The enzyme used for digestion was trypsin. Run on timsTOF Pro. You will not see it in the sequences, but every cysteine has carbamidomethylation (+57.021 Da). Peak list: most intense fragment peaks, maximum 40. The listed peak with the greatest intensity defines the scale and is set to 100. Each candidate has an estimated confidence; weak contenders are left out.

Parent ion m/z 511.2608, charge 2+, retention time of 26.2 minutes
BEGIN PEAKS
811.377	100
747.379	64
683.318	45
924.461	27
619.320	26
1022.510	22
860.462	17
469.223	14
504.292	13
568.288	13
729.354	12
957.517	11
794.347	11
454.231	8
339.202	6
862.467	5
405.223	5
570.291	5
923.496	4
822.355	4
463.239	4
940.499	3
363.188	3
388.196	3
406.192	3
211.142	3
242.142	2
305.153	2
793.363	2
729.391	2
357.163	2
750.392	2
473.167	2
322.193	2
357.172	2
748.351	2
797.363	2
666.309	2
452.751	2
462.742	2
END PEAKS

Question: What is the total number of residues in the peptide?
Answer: Residues: 8.

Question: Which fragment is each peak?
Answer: y6 811.377, y6-CH4SO 747.379, y5 683.318, y7 924.461, y5-CH4SO 619.320, y7-CH4SO 860.462, y3 469.223, y4-CH4SO 504.292, y4 568.288, y6-NH3 794.347, b4 454.231, b3 339.202, y3-CH4SO 405.223, y6^2 406.192, b2 211.142, y6-H2O 793.363

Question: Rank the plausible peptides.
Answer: PIQDVM[Oxidation]FR - very high

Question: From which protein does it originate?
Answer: TonB-dependent outer membrane receptor ChvT (chvT, A0A0H3CCA6), residues 741 to 748.

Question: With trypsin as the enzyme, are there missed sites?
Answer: No site was missed.

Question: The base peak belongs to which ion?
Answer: m/z 811.377: y6, the last 6 residues (QDVMFR), charge 1+.